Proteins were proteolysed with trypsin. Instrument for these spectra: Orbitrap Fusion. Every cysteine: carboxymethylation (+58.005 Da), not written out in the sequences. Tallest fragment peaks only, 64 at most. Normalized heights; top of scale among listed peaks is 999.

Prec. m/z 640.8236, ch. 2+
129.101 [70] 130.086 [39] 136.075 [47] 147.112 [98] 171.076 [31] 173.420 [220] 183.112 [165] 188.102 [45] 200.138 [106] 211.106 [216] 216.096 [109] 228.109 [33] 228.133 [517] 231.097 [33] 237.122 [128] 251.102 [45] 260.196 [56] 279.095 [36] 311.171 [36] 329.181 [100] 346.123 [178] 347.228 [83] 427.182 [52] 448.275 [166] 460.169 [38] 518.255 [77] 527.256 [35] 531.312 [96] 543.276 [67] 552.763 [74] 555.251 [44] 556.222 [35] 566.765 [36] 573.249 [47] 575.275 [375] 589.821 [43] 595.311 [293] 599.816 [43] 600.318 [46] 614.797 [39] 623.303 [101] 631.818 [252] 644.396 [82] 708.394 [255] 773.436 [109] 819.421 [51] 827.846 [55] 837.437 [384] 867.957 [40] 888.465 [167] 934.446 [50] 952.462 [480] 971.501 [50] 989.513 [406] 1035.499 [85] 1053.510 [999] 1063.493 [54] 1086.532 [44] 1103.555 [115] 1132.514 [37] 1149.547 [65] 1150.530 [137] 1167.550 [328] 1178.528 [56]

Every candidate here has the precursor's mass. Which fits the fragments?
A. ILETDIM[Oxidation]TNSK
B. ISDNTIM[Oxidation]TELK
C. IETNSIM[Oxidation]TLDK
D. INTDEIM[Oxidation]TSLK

The answer is INTDEIM[Oxidation]TSLK, option D. Ion matches (b and y): 2 for A, 3 for B, 3 for C and 14 for D.

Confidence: 99%
Explained peaks:
129.101: y1-H2O+
130.086: y1-NH3+
147.112: y1+
188.102: int. NT-CO
200.138: a2+
211.106: b2-NH3+
216.096: int. NT
228.133: b2+
260.196: y2+
311.171: b3-H2O+
329.181: b3+
346.123: int. TDE
347.228: y3+
427.182: b4-NH3+
448.275: y4+
460.169: int. NTDE
518.255: y9-H2O++
527.256: y9++
531.312: y5-CH4SO+
556.222: b5-NH3+
573.249: b5+
575.275: y10-H2O++
595.311: y5+
631.818: precursor-H2O++
644.396: y6-CH4SO+
708.394: y6+
773.436: y7-CH4SO+
819.421: y7-H2O+
837.437: y7+
888.465: y8-CH4SO+
934.446: y8-H2O+
952.462: y8+
989.513: y9-CH4SO+
1035.499: y9-H2O+
1053.510: y9+
1103.555: y10-CH4SO+
1149.547: y10-H2O+
1150.530: y10-NH3+
1167.550: y10+